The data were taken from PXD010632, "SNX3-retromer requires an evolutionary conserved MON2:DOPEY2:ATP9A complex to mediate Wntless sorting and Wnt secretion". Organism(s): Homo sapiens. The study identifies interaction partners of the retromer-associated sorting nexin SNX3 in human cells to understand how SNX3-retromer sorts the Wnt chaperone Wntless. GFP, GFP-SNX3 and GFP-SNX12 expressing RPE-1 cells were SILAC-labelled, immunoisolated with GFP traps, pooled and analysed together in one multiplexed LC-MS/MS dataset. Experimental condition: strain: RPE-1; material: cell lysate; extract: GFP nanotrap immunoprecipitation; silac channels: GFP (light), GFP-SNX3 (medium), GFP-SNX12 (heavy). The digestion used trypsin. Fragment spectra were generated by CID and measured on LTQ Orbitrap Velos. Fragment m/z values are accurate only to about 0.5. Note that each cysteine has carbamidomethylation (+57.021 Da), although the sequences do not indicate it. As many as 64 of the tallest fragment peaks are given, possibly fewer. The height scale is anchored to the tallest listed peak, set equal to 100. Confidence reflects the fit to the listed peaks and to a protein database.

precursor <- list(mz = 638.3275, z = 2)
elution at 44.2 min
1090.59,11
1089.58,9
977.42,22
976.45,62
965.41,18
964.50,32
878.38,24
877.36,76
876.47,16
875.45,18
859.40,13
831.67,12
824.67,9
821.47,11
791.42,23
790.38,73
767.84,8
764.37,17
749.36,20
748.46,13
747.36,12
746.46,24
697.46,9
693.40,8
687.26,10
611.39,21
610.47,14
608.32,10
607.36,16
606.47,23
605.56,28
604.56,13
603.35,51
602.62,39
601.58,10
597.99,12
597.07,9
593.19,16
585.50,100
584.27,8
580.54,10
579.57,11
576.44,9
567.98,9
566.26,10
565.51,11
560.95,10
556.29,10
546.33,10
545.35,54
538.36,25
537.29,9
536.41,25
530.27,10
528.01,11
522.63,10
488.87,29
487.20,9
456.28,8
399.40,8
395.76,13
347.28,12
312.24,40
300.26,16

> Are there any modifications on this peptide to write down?
Yes, the peptide is modified: a heavy SILAC label on R11.

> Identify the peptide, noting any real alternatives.
SLVVSPHEDMR[+6.0201] (near certain)

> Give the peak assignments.
  312.24 y2 +MR[+6.0201]
  556.29 y4 +ED
  693.40 y5 +H
  347.28 y5++
  790.38 y6 +P
  395.76 y6++
  877.36 y7 +S
  976.45 y8 +V
  488.87 y8++
  300.26 b3 +SLV
  399.40 b4 +V
  964.50 b9
  859.40 y7-H2O
  538.36 y9++ or y4-H2O
  791.42 y6 13C
  878.38 y7 13C
  965.41 b9 13C
  977.42 y8 13C